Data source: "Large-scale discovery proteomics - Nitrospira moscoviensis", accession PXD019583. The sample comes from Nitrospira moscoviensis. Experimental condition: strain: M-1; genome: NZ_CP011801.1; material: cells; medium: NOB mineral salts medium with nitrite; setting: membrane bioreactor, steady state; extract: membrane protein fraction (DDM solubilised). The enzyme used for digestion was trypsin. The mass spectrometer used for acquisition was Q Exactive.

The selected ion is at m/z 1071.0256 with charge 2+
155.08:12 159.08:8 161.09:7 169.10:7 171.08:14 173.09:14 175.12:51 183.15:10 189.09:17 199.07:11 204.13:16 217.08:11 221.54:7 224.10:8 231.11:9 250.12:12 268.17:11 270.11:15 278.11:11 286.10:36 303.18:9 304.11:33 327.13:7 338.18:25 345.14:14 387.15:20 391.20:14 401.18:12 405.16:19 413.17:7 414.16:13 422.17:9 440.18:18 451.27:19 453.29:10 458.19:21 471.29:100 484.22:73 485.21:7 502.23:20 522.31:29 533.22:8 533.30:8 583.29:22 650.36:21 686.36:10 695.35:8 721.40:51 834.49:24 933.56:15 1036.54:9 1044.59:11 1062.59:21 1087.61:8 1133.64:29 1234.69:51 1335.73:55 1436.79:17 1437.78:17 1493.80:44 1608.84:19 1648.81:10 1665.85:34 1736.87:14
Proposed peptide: TSDTAGDGTTTAT(fo)VLAQAIYR (90%)
Mods: formylation on T13
Monoisotopic mass: 2140.0284 Da
Matched intensity: 62%
Backbone bonds with an ion: 19 of 20
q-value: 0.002
Neutral mass: 2140.037 Da
Order not fixed by the main ion series: T1-S2
Interpreted peaks:
1335.73 y12
1234.69 y11
175.12 y1
721.40 y6
1493.80 y14
286.10 b3-H2O
1665.85 y16
304.11 b3
522.31 y4
1133.64 y10
338.18 y2
834.49 y7
458.19 b5-H2O
1062.59 y9
650.36 y5
387.15 b4-H2O
1608.84 y15
405.16 b4
451.27 y3
189.09 b2
1436.79 y13
933.56 y8
345.14 DTAG internal
173.09 TA internal
1736.87 y17
171.08 b2-H2O
155.08 TA-H2O internal
199.07 DT-H2O internal
1044.59 y9-H2O
217.08 DT internal
1648.81 y16-NH3
159.08 GT internal
533.22 b6
161.09 a2